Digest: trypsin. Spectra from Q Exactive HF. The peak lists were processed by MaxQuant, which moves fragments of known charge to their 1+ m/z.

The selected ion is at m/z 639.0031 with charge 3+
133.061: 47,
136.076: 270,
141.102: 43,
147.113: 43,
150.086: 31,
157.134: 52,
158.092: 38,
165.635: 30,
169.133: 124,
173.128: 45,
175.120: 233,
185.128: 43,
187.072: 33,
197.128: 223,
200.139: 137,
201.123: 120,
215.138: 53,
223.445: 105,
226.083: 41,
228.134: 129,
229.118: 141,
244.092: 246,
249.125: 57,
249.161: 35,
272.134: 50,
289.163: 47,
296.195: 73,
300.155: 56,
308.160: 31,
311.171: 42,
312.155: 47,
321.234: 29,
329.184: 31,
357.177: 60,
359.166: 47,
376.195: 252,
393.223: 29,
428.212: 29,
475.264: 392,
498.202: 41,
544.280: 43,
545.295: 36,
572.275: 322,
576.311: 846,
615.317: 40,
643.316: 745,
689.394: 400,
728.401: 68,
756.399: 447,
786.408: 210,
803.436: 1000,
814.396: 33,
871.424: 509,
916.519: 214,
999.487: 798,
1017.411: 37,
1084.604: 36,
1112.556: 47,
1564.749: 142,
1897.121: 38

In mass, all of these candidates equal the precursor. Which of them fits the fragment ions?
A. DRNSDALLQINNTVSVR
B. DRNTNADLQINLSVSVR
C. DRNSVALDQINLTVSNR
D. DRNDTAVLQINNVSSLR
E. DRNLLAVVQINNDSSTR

Candidate C. A count of matched b and y ions gives 2 for A, 2 for B, 15 for C, 3 for D and 2 for E.

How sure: secure, 99%
Fragment annotation: {"175.120": "y1", "289.163": "y2", "376.195": "y3", "475.264": "y4", "576.311": "y5", "689.394": "y6", "803.436": "y7", "916.519": "y8", "272.134": "b2", "572.275": "b5", "643.316": "b6", "756.399": "b7", "871.424": "b8", "999.487": "b9", "1112.556": "b10", "158.092": "y1-NH3", "359.166": "y3-NH3", "786.408": "y7-NH3", "393.223": "y7-H2O^2", "544.280": "a5", "615.317": "a6", "728.401": "a7", "157.134": "internal-AL-CO", "173.128": "internal-TV-CO", "185.128": "internal-AL", "197.128": "internal-LT-H2O", "200.139": "internal-IN-CO", "201.123": "internal-TV", "215.138": "internal-LT", "228.134": "internal-IN", "229.118": "internal-LD", "244.092": "internal-DQ", "300.155": "internal-ALD", "311.171": "internal-NLT-H2O", "329.184": "internal-NLT", "357.177": "internal-LDQ", "428.212": "internal-ALDQ"}